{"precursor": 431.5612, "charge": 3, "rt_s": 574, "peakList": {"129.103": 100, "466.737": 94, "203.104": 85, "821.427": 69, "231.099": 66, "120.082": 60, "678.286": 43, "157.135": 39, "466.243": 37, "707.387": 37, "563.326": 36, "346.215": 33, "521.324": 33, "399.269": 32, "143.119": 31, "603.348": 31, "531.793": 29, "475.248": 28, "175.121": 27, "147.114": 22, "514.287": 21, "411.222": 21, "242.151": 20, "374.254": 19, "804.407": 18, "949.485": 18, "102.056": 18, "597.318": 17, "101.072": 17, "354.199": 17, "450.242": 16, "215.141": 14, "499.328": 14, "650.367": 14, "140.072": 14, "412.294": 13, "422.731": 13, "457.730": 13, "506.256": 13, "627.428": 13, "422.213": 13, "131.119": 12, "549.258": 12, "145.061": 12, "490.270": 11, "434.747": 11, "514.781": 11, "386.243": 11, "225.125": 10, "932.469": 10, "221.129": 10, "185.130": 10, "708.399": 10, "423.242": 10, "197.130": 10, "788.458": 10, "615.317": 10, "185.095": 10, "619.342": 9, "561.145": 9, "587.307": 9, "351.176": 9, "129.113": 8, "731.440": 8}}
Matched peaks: y1 +R 175.12; y3 +AK 374.25; y4 +F 521.32; y5 +E 650.37; y6 +G 707.39; y6²⁺ 354.20; y7 +N 821.43; y7²⁺ 411.22; y8 +Q 949.49; y8²⁺ 475.25; y9²⁺ +I 531.79; b2 +TE 231.10; y7-NH3 804.41; y8-NH3 932.47; y8-H2O²⁺ 466.24; y8-NH3²⁺ 466.74; y10-H2O²⁺ 587.31; a2 203.10; internal-IQ 242.15; imm. Q 101.07; imm. E 102.06; imm. F 120.08; imm. R 129.11
Possible peptides:
1) TEIQNGEFAKR (confident, 99%)
Modifications: none
Theoretical neutral mass: 1291.6521 Da
Explained intensity: 50%
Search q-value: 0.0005
Protein's organism: Acididesulfobacillus acetoxydans
Precursor neutral mass: 1291.662 Da
Peptide ends: one end was not made by the enzyme

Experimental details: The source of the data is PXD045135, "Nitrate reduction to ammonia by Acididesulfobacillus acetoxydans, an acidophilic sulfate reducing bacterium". The origin of the sample is Acididesulfobacillus acetoxydans. Cells sonicated, proteins reduced, alkylated, captured by protein aggregation capture, trypsin digested, C8 cleanup; nanoLC EASY-nLC1000 C18 50 min gradient, Orbitrap Exploris 480 DDA, MaxQuant LFQ. Recorded for this sample: strain: DSM 29876; material: cells; medium: anoxic basal medium with glycerol and yeast extract; time: mid-exponential phase; treatment: sulfate as electron acceptor (20 mM sulfate). Proteins were digested with trypsin. Instrument: Orbitrap Exploris 480; fragmentation: HCD.